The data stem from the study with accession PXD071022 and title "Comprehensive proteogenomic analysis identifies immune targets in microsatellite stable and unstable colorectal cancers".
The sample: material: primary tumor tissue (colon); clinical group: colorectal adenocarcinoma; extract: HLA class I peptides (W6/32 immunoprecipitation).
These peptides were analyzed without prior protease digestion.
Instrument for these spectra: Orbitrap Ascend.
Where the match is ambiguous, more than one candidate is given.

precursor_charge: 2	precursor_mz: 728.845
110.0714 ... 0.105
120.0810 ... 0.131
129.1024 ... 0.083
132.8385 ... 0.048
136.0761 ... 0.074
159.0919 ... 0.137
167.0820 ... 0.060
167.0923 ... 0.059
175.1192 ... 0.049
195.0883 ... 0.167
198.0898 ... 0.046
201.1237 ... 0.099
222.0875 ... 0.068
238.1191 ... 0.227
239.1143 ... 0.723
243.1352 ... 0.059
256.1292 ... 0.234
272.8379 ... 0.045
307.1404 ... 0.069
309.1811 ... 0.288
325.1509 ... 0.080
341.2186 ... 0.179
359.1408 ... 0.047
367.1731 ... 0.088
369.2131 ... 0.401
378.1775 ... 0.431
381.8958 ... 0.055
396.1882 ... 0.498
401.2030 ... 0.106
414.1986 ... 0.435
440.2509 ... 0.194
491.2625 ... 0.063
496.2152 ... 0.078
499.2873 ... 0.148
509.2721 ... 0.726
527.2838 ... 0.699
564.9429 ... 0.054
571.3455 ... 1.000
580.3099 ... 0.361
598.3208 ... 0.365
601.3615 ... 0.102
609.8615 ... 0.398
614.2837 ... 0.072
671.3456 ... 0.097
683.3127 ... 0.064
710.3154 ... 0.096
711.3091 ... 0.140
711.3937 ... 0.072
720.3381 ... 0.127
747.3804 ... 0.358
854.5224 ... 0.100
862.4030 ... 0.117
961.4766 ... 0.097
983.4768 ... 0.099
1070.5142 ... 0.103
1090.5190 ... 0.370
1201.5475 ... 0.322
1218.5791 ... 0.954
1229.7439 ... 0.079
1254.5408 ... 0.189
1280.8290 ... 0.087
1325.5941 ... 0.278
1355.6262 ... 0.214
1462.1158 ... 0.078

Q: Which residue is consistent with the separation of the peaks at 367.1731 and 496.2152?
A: The separation is 129.0421, consistent with glutamate (E) at residue mass 129.0426.

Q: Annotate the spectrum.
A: 747.3804 = y6, 862.4030 = y7, 961.4766 = y8, 1090.5190 = y9, 1218.5791 = y10, 1355.6262 = y11, 239.1143 = b2, 367.1731 = b3, 496.2152 = b4, 710.3154 = b6, 1254.5408 = b10, 1325.5941 = b11, 1201.5475 = y10-NH3, 720.3381 = precursor-NH3 2+, 110.0714 = H immonium, 159.0919 = W immonium

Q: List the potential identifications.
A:
1. THQEVDSRDWAL - 0.99